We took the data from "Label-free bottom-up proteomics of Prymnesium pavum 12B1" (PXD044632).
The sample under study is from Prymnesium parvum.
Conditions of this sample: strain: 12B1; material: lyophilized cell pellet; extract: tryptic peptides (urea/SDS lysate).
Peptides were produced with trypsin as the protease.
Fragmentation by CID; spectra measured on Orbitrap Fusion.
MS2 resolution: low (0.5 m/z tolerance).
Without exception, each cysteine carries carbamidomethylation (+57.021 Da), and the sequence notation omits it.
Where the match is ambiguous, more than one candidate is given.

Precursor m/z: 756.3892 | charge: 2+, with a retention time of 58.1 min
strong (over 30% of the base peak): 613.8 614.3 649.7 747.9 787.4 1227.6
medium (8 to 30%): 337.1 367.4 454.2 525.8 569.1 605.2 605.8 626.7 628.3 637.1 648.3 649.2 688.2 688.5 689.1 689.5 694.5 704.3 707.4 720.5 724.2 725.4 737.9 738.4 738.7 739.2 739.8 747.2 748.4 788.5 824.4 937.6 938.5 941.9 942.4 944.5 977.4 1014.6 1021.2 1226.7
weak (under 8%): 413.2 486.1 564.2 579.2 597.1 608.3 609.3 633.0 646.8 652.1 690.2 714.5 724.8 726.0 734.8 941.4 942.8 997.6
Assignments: b6-H2O = 608.3; y11 2+ = 614.3; y12 2+ = 649.7; y6 = 688.5; b7-H2O = 707.4; b7 = 725.4; y7 = 787.4; y7 iso1 = 788.5; b8 = 824.4; b9 = 938.5; y9-NH3 = 997.6; y9 = 1014.6; y11 = 1226.7
Interpretation: TLAPDQVVNNGEVR
ID confidence: 99%
Modified residues: none
Chemical formula: C63H106N20O23
Calculated monoisotopic mass: 1510.7740 Da
Backbone bonds with an ion: 6 of 13
Species: Prymnesium parvum
Order taken from the database: T1-L2, P4-D5, Q6-V7, N10-R14